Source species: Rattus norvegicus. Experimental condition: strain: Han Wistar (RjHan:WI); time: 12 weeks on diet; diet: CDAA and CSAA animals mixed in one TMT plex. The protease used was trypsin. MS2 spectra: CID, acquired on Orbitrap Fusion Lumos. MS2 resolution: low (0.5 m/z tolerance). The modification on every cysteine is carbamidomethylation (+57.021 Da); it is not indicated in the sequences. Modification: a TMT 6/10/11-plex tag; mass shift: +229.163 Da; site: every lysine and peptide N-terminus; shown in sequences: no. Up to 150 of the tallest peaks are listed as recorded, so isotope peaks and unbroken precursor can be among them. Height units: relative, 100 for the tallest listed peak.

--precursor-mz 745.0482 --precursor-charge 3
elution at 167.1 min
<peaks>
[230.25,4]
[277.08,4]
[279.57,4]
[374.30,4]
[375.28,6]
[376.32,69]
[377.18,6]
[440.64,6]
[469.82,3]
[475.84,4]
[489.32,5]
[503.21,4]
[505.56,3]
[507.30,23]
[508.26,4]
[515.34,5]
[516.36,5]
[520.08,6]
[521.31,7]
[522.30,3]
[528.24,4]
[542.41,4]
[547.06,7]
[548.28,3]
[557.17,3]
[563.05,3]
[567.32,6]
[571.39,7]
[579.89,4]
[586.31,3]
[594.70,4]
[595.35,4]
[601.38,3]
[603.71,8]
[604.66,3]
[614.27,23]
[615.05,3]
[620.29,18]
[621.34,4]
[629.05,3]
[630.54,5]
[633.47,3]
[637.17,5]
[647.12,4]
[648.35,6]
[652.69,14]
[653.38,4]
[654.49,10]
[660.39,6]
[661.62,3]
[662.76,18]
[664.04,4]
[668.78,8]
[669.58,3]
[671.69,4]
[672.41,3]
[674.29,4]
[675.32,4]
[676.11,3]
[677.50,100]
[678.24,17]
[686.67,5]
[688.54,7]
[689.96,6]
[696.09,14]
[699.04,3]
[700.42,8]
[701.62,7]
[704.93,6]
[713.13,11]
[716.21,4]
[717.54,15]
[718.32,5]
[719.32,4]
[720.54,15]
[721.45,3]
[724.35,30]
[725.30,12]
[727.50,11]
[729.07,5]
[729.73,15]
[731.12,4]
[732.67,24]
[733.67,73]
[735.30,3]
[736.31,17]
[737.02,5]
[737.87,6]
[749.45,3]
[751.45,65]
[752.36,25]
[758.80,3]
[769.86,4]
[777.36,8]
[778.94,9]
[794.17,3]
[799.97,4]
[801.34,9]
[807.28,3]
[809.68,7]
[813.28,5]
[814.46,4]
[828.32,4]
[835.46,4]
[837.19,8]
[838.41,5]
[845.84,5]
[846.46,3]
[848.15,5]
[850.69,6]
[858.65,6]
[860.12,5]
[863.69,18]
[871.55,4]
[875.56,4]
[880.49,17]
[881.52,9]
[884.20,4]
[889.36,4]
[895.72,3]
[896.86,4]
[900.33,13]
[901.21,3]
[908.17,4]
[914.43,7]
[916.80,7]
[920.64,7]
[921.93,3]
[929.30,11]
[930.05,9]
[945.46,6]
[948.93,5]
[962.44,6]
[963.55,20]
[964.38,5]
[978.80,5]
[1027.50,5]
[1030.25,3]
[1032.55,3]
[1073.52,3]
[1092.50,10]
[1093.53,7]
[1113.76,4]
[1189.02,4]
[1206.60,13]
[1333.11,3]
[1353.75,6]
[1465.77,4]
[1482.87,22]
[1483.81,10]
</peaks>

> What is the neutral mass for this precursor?
2232.123 Da. Working: subtract the proton mass 1.00728 from the m/z, then multiply by 3.

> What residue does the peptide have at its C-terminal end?
Lysine (K).

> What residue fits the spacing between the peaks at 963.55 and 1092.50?
A residue mass of 129.04, that of glutamate (E), matches the observed gap of 128.95.

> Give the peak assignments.
376.32 is y1, 507.30 is y2, 654.49 is y3, 751.45 is y4, 880.49 is y5, 1027.50 is y6, 521.31 is b2, 620.29 is b3, 835.46 is b5, 963.55 is b6, 1092.50 is b7, 1206.60 is b8, 1353.75 is b9, 677.50 is b9++, 929.30 is b13++, 945.46 is b6-H2O, 377.18 is y1 M+1, 508.26 is y2 M+1, 621.34 is b3 M+1, 752.36 is y4 M+1, 881.52 is y5 M+1, 964.38 is b6 M+1, 1093.53 is b7 M+1

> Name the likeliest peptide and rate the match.
YQVQSQENFEPFMK
ID confidence: confident
Other possibilities: none found

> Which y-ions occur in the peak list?
y1, y2, y3, y4, y5 and y6.

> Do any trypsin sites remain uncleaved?
Missed sites: 0.